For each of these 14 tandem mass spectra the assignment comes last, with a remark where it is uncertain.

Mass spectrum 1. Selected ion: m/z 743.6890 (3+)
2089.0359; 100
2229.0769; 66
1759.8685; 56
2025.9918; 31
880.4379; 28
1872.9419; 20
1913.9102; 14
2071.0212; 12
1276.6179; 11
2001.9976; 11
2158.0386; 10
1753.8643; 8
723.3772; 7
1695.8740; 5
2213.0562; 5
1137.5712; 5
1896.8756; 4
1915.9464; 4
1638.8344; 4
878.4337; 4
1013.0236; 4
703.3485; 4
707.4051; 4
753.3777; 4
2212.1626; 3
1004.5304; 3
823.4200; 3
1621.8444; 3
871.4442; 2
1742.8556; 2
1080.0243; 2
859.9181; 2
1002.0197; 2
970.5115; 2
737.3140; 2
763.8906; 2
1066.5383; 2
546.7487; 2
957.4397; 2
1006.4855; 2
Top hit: AMLC(+57.02)DINHHALMDNFVTAR
How sure: 90%
Calculated mass: 2228.0289 Da | Order not shown by the fragments: M2-L3, I6-H9, M12-D13, N14-R19
Ion assignments: 546.7487 -> b9 2+ | 707.4051 -> y6 | 957.4397 -> y16 2+ | 1066.5383 -> y9 | 1137.5712 -> y10 | 1276.6179 -> b11 | 1638.8344 -> y14 | 1753.8643 -> y15 | 1896.8756 -> y16-NH3 | 1913.9102 -> y16 | 2158.0386 -> y18

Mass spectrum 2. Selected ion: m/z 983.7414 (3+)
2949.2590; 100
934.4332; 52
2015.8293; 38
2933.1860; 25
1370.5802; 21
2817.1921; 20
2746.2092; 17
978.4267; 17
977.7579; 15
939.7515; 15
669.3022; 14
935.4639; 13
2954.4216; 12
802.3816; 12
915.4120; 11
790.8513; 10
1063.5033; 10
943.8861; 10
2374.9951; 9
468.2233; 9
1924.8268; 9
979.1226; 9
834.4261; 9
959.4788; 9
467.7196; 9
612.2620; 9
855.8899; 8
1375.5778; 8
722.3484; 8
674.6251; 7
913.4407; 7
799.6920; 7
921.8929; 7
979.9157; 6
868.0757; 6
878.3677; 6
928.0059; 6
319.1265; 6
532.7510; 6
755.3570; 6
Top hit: TVFREEAC(+57.02)DDLGGEFC(+57.02)EPDFQKDAN
How sure: 90%
Calculated mass: 2948.2229 Da | Order not shown by the fragments: T1-D10, L11-E14, F15-C16, P18-D19, Q21-K22, D23-A24
Ion assignments: 319.1265 -> y3 | 467.7196 -> y8 2+ | 468.2233 -> y8 2+ isotope | 612.2620 -> b10 2+ | 722.3484 -> y6 | 934.4332 -> y8 | 943.8861 -> b16 2+ | 977.7579 -> precursor-H2O 3+ | 1370.5802 -> y11 | 2015.8293 -> b17 | 2374.9951 -> b20 | 2817.1921 -> b24 | 2949.2590 -> precursor

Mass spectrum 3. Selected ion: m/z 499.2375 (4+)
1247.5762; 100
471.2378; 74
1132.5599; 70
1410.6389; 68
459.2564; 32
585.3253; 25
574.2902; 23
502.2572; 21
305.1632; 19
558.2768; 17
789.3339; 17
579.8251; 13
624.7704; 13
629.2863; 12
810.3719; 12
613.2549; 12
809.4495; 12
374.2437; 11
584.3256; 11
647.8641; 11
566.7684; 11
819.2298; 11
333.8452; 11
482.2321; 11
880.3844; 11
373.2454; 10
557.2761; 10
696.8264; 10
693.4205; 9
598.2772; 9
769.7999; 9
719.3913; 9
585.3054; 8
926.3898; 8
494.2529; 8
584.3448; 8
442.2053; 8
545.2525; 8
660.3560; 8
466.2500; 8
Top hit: RAQDLYDEC(+57.02)RIDHFR
How sure: 90%
Calculated mass: 1992.9224 Da | Order not shown by the fragments: R1-D4, C9-I11, H13-R15
Ion assignments: 305.1632 -> y2-NH3 | 459.2564 -> y3 | 471.2378 -> b4 | 502.2572 -> y7 2+ | 566.7684 -> y8 2+ | 574.2902 -> y4 | 584.3256 -> b5 | 696.8264 -> y10-H2O 2+ | 1132.5599 -> y8 | 1247.5762 -> y9 | 1410.6389 -> y10

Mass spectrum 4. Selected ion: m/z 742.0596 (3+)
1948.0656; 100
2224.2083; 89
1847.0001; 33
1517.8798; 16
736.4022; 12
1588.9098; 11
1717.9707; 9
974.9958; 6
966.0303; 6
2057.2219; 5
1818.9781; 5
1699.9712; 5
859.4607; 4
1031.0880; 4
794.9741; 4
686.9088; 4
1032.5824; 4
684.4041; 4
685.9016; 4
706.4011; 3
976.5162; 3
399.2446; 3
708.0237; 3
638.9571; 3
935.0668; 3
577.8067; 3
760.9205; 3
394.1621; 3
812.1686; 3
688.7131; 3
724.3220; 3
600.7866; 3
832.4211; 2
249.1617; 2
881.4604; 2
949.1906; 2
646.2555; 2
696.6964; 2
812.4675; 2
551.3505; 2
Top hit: YITEEAFGGRPVIIRDYPK
How sure: 90%
Calculated mass: 2223.1688 Da | Order not shown by the fragments: G8-K19
Ion assignments: 249.1617 -> a2 | 685.9016 -> y12 2+ | 736.4022 -> precursor-NH3 3+ | 794.9741 -> y14 2+ | 859.4607 -> y15 2+ | 966.0303 -> y17-NH3 2+ | 1031.0880 -> y18 2+ | 1517.8798 -> y13 | 1588.9098 -> y14 | 1699.9712 -> y15-H2O | 1717.9707 -> y15 | 1847.0001 -> y16 | 1948.0656 -> y17 | 2224.2083 -> precursor

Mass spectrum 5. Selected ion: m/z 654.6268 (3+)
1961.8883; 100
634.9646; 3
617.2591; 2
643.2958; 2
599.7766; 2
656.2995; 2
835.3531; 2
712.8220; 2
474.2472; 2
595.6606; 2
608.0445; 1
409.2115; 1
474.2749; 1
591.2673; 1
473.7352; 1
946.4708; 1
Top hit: HRDEPEHDEEWNRGR
How sure: 90%
Calculated mass: 1960.8524 Da | Order not shown by the fragments: H1-E4, P5-E6, H7-D8, E10-R15
Ion assignments: 409.2115 -> y6 2+ | 473.7352 -> y7 2+ | 591.2673 -> y9-NH3 2+ | 599.7766 -> y9 2+ | 712.8220 -> y11 2+

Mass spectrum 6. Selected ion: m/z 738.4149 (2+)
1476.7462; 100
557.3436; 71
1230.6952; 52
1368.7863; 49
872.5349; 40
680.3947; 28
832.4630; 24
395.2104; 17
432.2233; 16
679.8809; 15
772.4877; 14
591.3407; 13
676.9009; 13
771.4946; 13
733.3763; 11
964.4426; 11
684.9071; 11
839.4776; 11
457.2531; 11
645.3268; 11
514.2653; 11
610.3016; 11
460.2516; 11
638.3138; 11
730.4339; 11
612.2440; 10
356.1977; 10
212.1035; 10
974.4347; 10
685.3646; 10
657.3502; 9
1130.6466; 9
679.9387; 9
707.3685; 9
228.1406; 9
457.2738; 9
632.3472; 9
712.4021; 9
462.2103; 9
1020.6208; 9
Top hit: VQQTFTTIPATLR
How sure: 90%
Calculated mass: 1474.8144 Da | Order not shown by the fragments: V1-Q3, T4-F5, T6-I8, P9-R13
Ion assignments: 356.1977 -> b3 | 557.3436 -> y5 | 679.8809 -> y12-H2O 2+ | 872.5349 -> y8 | 1230.6952 -> y11-H2O

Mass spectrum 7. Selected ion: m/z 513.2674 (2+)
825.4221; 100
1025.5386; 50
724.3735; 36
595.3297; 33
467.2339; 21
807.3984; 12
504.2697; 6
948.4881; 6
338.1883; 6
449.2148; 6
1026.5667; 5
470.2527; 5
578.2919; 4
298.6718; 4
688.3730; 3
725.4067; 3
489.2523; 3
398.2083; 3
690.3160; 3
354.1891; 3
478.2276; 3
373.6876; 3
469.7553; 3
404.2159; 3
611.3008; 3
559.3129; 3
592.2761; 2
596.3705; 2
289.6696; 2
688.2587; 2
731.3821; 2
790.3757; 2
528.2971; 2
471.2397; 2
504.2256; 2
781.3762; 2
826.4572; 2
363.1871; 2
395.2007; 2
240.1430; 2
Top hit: SITEKEYR
How sure: 99%
Calculated mass: 1024.5189 Da | Order not shown by the fragments: Y7-R8
Ion assignments: 338.1883 -> y2 | 404.2159 -> y6-H2O 2+ | 449.2148 -> y3-H2O | 467.2339 -> y3 | 469.7553 -> y7 2+ | 504.2697 -> precursor-H2O 2+ | 559.3129 -> b5 | 595.3297 -> y4 | 688.3730 -> b6 | 724.3735 -> y5 | 825.4221 -> y6 | 1025.5386 -> precursor

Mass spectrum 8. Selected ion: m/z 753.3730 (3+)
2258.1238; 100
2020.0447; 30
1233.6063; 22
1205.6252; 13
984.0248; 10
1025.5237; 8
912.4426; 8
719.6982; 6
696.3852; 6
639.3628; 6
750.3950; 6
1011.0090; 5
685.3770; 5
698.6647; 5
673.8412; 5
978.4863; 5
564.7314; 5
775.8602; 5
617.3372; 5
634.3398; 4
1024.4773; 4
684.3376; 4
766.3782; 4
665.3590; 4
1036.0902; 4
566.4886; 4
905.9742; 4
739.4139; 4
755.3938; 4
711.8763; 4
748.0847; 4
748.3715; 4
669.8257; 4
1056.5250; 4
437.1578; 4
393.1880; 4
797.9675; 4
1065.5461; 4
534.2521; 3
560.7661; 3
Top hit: THFGGGKSSGFGLIYDTVESAK
How sure: 60%
Ion assignments: 560.7661 -> b12 2+ | 634.3398 -> y6 | 673.8412 -> b14 2+ | 719.6982 -> y21 3+ | 755.3938 -> b15 2+ | 912.4426 -> y8 | 1025.5237 -> y9 | 1056.5250 -> b21 2+ | 1233.6063 -> b13 | 2020.0447 -> y20 | 2258.1238 -> precursor

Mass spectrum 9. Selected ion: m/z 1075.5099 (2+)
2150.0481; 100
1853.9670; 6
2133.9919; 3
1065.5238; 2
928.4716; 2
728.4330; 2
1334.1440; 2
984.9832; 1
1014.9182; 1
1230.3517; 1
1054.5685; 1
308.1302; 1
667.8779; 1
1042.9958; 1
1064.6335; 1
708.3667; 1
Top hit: (+42.01)-SGEEEENAAELKIGDEFLK
How sure: 60%
Ion assignments: 708.3667 -> y6

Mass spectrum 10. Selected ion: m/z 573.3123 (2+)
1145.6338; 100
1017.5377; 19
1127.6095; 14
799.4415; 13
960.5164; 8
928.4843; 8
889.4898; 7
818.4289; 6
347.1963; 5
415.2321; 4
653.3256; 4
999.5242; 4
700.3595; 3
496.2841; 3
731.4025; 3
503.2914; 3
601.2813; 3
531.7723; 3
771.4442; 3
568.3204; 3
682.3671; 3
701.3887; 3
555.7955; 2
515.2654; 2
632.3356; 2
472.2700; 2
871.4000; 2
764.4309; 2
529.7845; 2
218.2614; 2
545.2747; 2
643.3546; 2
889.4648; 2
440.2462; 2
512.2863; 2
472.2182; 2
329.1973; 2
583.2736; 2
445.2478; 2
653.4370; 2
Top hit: KGAASVEGVEAK
How sure: 99%
Calculated mass: 1144.6088 Da | Order not shown by the fragments: none
Ion assignments: 347.1963 -> y3 | 415.2321 -> b5 | 445.2478 -> y9 2+ | 496.2841 -> b6-H2O | 503.2914 -> y5 | 632.3356 -> y6 | 643.3546 -> b7 | 682.3671 -> b8-H2O | 700.3595 -> b8 | 731.4025 -> y7 | 771.4442 -> a9 | 799.4415 -> b9 | 818.4289 -> y8 | 889.4648 -> y9 | 928.4843 -> b10 | 960.5164 -> y10 | 999.5242 -> b11 | 1017.5377 -> y11 | 1145.6338 -> precursor

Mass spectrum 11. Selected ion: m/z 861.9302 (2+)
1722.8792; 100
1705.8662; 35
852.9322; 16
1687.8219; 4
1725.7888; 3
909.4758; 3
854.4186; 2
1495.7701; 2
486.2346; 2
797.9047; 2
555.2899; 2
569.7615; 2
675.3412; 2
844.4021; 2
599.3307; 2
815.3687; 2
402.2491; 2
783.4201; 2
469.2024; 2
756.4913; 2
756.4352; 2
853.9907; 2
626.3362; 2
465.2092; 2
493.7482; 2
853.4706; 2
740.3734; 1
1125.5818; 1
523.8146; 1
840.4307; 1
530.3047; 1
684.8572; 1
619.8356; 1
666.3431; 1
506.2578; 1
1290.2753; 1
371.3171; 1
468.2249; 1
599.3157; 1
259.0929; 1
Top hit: QVEELQSQHNQNLR
How sure: 90%
Calculated mass: 1721.8445 Da | Order not shown by the fragments: V2-S7, Q8-N10, N12-R14
Ion assignments: 402.2491 -> y3 | 530.3047 -> y4 | 675.3412 -> y11-NH3 2+ | 797.9047 -> y13 2+ | 852.9322 -> precursor-H2O 2+ | 909.4758 -> y7

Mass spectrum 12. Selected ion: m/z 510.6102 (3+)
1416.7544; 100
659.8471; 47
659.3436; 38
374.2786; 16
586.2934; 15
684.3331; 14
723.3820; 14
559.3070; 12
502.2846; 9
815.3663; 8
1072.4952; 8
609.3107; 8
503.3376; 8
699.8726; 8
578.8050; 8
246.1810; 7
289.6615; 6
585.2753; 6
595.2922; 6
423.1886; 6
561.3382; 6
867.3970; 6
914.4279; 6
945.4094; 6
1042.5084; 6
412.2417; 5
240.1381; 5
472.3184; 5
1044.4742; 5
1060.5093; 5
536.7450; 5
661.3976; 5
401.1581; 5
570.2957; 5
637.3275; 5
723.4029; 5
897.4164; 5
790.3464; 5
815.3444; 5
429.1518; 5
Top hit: LVTRPDDTEEKVK
How sure: 90%
Calculated mass: 1528.8097 Da | Order not shown by the fragments: T3-R4, P5-E10, V12-K13
Ion assignments: 246.1810 -> y2 | 374.2786 -> y3 | 659.3436 -> y11 2+ | 659.8471 -> y11 2+ isotope | 699.8726 -> y12-H2O 2+ | 1042.5084 -> y9-H2O | 1060.5093 -> y9 | 1416.7544 -> y12

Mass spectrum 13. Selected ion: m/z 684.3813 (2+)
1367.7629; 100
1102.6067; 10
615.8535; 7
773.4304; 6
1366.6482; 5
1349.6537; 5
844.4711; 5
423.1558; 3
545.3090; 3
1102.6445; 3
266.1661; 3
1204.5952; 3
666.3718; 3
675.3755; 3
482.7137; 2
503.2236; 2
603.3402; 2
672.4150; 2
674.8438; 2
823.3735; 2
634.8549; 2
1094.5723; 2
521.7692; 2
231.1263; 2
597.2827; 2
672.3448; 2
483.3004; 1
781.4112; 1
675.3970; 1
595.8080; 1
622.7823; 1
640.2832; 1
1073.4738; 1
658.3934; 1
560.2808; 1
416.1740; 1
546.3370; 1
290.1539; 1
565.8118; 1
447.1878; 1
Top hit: HKAEMVILEAAR
How sure: 90%
Calculated mass: 1366.7391 Da | Order not shown by the fragments: A3-M5, I7-R12
Ion assignments: 266.1661 -> b2 | 597.2827 -> b5 | 615.8535 -> y11 2+ | 672.4150 -> y6 | 675.3755 -> precursor-H2O 2+ | 1102.6067 -> y10 | 1367.7629 -> precursor

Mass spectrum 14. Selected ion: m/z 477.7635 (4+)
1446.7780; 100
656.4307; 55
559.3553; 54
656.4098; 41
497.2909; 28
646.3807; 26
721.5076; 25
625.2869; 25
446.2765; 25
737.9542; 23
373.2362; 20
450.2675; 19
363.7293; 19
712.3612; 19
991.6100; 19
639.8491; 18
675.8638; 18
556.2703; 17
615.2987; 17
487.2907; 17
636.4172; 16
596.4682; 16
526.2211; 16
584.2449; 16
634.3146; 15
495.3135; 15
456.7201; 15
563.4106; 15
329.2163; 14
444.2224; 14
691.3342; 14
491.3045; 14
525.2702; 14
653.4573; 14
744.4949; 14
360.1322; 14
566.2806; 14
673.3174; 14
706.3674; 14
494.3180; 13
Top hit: GLYKPAC(+57.02)QVFHLKPLH
How sure: 60%
Ion assignments: 487.2907 -> y8-NH3 2+ | 494.3180 -> y4 | 639.8491 -> y10 2+ | 1446.7780 -> y12

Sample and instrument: Source species: Arabidopsis thaliana. Sample details: material: seedlings; time: 10 days; extract: anti-GFP immunoprecipitation. Enzyme: trypsin. Acquisition: CID on timsTOF Pro.